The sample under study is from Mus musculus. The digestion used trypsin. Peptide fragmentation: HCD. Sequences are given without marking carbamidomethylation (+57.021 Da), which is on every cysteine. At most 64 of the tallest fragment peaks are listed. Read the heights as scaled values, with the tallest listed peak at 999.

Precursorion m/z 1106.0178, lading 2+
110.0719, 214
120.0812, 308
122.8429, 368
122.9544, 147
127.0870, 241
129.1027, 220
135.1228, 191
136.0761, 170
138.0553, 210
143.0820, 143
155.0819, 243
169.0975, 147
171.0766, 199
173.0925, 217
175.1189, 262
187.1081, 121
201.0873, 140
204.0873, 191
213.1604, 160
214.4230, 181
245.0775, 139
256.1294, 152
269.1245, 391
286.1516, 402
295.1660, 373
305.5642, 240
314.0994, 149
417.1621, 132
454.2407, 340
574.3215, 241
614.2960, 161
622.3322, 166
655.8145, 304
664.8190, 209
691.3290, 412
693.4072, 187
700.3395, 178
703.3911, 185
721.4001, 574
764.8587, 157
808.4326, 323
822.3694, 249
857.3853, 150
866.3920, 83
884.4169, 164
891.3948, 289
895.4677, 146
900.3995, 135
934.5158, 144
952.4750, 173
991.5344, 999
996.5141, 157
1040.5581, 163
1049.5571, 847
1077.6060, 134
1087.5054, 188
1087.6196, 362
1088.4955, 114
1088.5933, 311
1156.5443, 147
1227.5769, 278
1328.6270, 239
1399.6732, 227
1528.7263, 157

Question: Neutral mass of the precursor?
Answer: Taking the proton mass 1.00728 off the m/z and then multiplying by 2 gives 2210.021 Da.

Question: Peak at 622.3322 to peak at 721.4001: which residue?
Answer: The interval measures 99.0679 and matches valine (V), residue mass 99.0684.

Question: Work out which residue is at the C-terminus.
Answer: That is tyrosine (Y).

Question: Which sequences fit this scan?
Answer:
#1 ERPAPAVSSTCATAEDSSVLY (confidence 99%)

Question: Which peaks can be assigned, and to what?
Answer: 295.17 = y2 | 286.15 = b2 | 454.24 = b4 | 622.33 = b6 | 721.40 = b7 | 808.43 = b8 | 895.47 = b9 | 996.51 = b10 | 1156.54 = b11 | 1227.58 = b12 | 614.30 = b12^2 | 1328.63 = b13 | 664.82 = b13^2 | 1399.67 = b14 | 700.34 = b14^2 | 1528.73 = b15 | 764.86 = b15^2 | 822.37 = b16^2 | 269.12 = b2-17 | 703.39 = b7-18 | 655.81 = b13-18^2 | 691.33 = b14-18^2 | 900.40 = b18-18^2 | 693.41 = a7 | 155.08 = int(AT-18) | 169.10 = int(PA) | 173.09 = int(AT) | 187.11 = int(VS) | 201.09 = int(AE) | 213.16 = int(VL) | 245.08 = int(ED) | 417.16 = int(TAED) | 136.08 = imm(Y)

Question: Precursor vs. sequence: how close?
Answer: Computed m/z 1106.0153, giving +2.2 ppm error.

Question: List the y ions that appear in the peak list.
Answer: y2.